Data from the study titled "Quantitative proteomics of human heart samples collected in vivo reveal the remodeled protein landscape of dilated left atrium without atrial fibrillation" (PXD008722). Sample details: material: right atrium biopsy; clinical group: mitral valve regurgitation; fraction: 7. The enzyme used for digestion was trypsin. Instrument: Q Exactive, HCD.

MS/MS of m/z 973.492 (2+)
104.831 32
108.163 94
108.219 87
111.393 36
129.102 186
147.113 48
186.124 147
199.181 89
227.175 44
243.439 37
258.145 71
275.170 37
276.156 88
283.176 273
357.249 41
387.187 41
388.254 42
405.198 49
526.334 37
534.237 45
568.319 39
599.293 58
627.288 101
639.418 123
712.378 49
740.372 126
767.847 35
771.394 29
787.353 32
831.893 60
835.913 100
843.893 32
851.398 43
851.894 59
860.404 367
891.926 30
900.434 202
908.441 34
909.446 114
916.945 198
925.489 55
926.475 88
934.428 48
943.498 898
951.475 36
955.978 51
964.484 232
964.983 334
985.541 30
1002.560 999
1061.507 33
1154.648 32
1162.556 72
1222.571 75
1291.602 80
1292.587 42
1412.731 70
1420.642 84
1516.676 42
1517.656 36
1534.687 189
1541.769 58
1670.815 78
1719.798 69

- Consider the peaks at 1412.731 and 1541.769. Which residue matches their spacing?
  The spacing of 129.038 matches glutamate (E), whose residue mass is 129.043.

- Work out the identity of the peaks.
  147.113 [y1 +K], 276.156 [y2 +E], 405.198 [y3 +E], 534.237 [y4 +E], 1061.507 [y8], 1162.556 [y9 +T], 1291.602 [y10 +E], 1420.642 [y11 +E], 1534.687 [y12 +N], 767.847 [y12(2+)], 831.893 [y13(2+) +K], 1719.798 [y14 +G], 860.404 [y14(2+)], 916.945 [y15(2+) +L], 227.175 [b2 +IL], 526.334 [b5 +GKN], 1154.648 [b10], 1412.731 [b12 +EE], 1541.769 [b13 +E], 771.394 [b13(2+)], 1670.815 [b14 +E], 835.913 [b14(2+)], 900.434 [b15(2+) +E], 129.102 [y1-18], 258.145 [y2-18], 387.187 [y3-18], 1516.676 [y12-18], 1517.656 [y12-17], 851.398 [y14-18(2+)], 851.894 [y14-17(2+)], 908.441 [y15-17(2+)], 891.926 [b15-17(2+)], 199.181 [a2], 964.484 [parent-18(2+)], 964.983 [parent-17(2+)], 186.124 [GK internal]

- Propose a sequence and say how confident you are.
  ILGKNEETLREEEEEK
Confidence: near certain, 99%
Next best: none close

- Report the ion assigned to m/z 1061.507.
  For m/z 1061.507, the assignment is y8: the last 8 residues (LREEEEEK), charge 1+.